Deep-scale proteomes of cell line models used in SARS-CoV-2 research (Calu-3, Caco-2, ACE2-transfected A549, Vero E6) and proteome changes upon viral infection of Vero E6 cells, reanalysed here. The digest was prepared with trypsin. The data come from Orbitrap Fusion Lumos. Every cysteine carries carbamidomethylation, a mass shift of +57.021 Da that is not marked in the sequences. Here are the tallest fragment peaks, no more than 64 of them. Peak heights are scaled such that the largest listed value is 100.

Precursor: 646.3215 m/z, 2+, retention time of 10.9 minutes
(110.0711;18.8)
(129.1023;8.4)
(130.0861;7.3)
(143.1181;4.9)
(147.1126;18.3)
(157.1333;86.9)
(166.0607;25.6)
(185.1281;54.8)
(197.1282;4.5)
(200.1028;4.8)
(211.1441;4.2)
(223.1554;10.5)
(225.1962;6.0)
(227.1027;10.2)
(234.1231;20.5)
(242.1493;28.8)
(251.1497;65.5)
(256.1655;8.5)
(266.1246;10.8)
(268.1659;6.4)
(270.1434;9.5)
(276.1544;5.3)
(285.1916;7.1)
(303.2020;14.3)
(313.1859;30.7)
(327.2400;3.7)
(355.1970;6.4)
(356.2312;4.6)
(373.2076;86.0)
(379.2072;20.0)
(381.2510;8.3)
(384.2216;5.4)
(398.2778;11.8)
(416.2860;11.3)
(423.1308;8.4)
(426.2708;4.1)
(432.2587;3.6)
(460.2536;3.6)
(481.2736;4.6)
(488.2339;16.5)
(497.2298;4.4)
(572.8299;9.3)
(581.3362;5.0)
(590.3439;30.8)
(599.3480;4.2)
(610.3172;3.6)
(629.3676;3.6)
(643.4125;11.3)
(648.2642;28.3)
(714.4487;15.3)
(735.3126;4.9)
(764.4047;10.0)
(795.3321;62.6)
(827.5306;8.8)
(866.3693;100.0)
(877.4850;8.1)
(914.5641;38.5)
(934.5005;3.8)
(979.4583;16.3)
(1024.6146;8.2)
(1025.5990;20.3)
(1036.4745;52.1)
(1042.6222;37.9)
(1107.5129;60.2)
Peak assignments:
- 147.1126: y1
- 276.1544: y2
- 373.2076: y3
- 488.2339: y4
- 648.2642: y5
- 795.3321: y6
- 866.3693: y7
- 979.4583: y8
- 1036.4745: y9
- 1107.5129: y10
- 185.1281: b2
- 256.1655: b3
- 313.1859: b4
- 426.2708: b5
- 129.1023: y1-H2O
- 130.0861: y1-NH3
- 355.1970: y3-H2O
- 157.1333: a2
- 285.1916: a4
- 398.2778: a5
- 227.1027: internal PE
- 242.1493: internal LAG
- 423.1308: internal FCD
Match: ALAGLAFCDPEK
Conf.: almost certain, 99%
Alternatives: -
PTMs: only the fixed ones; Molecular formula: C57H90N14O18S; Share of listed intensity explained: 59%; Cleavages seen: 10 of 11; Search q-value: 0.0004; Neutral mass: 1290.628 Da; Order not shown by the fragments: A1-L2